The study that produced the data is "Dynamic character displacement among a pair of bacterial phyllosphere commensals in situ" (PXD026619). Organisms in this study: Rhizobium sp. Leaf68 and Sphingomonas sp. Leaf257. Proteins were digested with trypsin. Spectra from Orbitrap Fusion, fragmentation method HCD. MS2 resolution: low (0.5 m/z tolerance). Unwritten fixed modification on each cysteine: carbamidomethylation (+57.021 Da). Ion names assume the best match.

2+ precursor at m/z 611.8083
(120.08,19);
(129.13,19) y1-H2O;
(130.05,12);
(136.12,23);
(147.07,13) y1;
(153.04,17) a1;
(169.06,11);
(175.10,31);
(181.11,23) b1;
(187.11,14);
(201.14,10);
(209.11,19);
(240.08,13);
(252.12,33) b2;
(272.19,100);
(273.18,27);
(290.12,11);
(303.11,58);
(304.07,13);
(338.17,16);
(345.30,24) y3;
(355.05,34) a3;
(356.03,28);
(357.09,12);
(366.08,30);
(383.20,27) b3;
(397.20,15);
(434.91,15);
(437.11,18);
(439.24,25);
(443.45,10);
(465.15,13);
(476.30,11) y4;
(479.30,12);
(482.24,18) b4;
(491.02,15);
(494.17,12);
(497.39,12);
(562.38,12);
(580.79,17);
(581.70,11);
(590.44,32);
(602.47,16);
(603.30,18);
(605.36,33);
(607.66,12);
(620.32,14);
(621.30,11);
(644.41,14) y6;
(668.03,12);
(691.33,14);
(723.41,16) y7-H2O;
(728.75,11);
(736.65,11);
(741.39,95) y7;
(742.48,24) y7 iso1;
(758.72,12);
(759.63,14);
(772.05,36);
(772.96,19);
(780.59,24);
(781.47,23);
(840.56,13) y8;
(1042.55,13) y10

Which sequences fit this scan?
(carb)-HAMVPPAMPTK, strong, 90%

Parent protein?
Dihydrolipoyl dehydrogenase (NS319_02825, A0A147I5J7, Sphingomonas sanguinis), residues 164 to 174; number of other genes with the same peptide: 3.

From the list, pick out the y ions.
y1, y3, y4, y6, y7, y8 and y10.

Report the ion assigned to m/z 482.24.
m/z 482.24 is assigned as b4, that is, the first 4 residues (HAMV), charge 1+.